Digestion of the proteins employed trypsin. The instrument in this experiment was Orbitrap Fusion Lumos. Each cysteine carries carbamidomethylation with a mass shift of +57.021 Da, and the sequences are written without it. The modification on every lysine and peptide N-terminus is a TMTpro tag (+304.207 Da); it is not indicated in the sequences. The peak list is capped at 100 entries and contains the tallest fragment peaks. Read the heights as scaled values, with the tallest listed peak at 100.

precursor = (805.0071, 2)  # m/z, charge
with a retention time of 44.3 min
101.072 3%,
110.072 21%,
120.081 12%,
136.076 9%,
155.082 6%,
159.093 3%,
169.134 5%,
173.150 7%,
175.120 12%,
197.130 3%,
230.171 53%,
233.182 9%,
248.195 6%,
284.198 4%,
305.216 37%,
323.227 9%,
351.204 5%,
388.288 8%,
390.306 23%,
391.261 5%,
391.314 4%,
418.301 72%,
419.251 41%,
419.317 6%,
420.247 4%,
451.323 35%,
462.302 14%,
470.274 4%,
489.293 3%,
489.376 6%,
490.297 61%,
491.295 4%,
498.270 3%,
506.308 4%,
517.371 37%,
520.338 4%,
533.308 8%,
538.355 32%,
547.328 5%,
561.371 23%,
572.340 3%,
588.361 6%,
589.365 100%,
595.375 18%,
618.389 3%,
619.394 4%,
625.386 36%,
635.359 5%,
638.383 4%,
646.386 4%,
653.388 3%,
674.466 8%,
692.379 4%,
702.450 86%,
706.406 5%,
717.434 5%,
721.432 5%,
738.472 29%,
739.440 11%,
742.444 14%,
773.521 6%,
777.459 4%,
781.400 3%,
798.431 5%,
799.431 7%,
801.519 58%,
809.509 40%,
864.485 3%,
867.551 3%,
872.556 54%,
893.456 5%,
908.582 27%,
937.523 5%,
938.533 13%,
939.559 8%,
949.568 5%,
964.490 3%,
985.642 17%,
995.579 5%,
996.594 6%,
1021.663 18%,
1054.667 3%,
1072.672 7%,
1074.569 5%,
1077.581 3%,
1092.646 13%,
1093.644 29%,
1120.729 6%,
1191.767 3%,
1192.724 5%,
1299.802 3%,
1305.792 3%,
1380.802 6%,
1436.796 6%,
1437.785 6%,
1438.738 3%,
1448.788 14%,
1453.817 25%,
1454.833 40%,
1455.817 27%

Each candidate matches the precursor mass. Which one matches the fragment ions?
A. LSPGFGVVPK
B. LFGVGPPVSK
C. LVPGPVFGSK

C, i.e. LVPGPVFGSK.

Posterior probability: 99%
Peak labels: 451.323 is y1, 538.355 is y2, 595.375 is y3, 742.444 is y4, 995.579 is y7, 1092.646 is y8, 418.301 is b1, 517.371 is b2, 520.338 is y2-H2O, 489.293 is y7-H2O^2, 390.306 is a1, 489.376 is a2, 120.081 is imm. F, 305.216 is tag ion